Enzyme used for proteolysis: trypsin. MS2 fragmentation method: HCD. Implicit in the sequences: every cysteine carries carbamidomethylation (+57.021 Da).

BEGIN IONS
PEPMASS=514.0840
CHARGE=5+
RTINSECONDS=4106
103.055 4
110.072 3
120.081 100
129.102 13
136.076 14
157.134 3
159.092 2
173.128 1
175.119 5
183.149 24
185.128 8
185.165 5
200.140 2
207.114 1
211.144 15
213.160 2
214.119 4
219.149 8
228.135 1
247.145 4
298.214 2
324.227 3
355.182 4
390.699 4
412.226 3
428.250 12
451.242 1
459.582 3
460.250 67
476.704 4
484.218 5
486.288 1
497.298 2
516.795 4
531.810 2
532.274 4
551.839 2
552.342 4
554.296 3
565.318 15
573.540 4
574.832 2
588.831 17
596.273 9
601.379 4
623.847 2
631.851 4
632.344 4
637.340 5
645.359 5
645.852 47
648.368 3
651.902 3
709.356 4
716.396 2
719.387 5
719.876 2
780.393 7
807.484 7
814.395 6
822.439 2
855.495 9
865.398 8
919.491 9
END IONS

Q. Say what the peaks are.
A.
y1	175.119
y4	596.273
y5	709.356
y5(2+)	355.182
y6	822.439
y7	919.491
y7(2+)	460.250
y8(2+)	516.795
y9(2+)	565.318
b2	185.128
b3	298.214
b7	807.484
b10(2+)	531.810
b11(2+)	588.831
b12(2+)	645.852
b13(2+)	719.387
y4-CH4SO	532.274
y5-CH4SO	645.359
y7-CH4SO	855.495
y7-CH4SO(2+)	428.250
b12-NH3(2+)	637.340
a2	157.134
int. PI-CO	183.149
int. PI	211.144
int. IPL	324.227
int. PSANN	484.218
imm H	110.072
imm F	120.081

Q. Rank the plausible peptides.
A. LAIKPFHPSANNFPIPLLHM(+15.99)HR
Estimated confidence: 0.99

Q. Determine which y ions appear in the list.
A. y1, y4, y5, y6, y7, y8 and y9.

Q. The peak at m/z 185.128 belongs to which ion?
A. It is b2 at m/z 185.128: the first 2 residues (LA), charge 1+.

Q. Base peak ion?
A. The identity of the m/z 120.081 peak is imm F: the immonium ion of phenylalanine.

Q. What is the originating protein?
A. Germinal-center associated nuclear protein (MCM3AP, O60318), residues 1810 to 1831.